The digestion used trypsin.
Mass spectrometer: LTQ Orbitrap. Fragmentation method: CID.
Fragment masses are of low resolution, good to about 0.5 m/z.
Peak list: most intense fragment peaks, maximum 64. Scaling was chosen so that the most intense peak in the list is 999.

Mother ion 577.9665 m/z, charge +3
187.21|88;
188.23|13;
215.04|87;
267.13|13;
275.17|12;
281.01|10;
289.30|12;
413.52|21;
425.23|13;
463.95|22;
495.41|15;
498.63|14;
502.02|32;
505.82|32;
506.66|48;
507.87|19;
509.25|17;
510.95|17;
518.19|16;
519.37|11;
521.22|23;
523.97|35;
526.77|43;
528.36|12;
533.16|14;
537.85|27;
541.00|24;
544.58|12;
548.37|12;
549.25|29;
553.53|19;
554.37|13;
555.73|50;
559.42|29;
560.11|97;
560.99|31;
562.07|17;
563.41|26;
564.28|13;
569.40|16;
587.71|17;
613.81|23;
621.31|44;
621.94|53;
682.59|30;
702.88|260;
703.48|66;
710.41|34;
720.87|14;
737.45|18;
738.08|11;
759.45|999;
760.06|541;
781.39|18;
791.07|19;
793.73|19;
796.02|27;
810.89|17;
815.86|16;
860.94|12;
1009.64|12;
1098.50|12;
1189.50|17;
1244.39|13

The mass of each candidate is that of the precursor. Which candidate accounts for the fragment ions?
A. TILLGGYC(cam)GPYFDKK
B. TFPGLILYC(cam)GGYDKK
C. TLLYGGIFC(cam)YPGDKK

C, sequence TLLYGGIFC(cam)YPGDKK.

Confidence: 99%
Ion assignments: 621.31 -> y11^2 | 702.88 -> y12^2 | 759.45 -> y13^2 | 506.66 -> y13^3 | 215.04 -> b2 | 187.21 -> a2